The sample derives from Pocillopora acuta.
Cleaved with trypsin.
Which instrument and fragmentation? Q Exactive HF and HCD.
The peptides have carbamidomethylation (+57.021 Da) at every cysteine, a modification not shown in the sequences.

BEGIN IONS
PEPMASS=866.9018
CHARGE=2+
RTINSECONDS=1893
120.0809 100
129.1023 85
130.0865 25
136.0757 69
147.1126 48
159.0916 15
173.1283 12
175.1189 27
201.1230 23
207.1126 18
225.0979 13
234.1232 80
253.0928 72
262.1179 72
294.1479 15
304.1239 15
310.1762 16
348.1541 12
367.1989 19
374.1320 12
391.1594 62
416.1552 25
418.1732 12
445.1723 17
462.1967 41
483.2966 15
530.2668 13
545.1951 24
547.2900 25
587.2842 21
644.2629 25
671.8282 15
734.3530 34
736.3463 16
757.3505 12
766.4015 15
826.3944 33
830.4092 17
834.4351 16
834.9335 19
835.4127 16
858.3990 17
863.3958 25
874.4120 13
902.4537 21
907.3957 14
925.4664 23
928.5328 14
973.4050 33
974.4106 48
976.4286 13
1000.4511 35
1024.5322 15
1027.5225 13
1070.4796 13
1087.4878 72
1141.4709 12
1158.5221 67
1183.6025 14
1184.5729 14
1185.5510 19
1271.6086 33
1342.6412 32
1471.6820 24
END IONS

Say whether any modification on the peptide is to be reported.
No, nothing to report.

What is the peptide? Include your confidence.
NFEALASHEFGYGYK (confidence 99%)

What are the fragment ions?
immonium F (120.0809); y1-18 (129.1023); y1-17 (130.0865); immonium Y (136.0757); y1 (147.1126); int(SH) (225.0979); a2 (234.1232); b2 (262.1179); y2 (310.1762); int(FEA) (348.1541); y3 (367.1989); b3-17 (374.1320); b3 (391.1594); b4-17 (445.1723); b4 (462.1967); y4 (530.2668); y5 (587.2842); y12(2+) (671.8282); y6 (734.3530); y13(2+) (736.3463); precursor-17(2+) (858.3990); y7 (863.3958); y8 (1000.4511); y9 (1087.4878); y10 (1158.5221); b11-18 (1185.5510); y11 (1271.6086); y12 (1342.6412); y13 (1471.6820)

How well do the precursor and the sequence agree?
The error is -0.1 ppm, given a calculated m/z of 866.9019.

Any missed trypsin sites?
None were missed.

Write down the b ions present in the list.
b2, b3 and b4.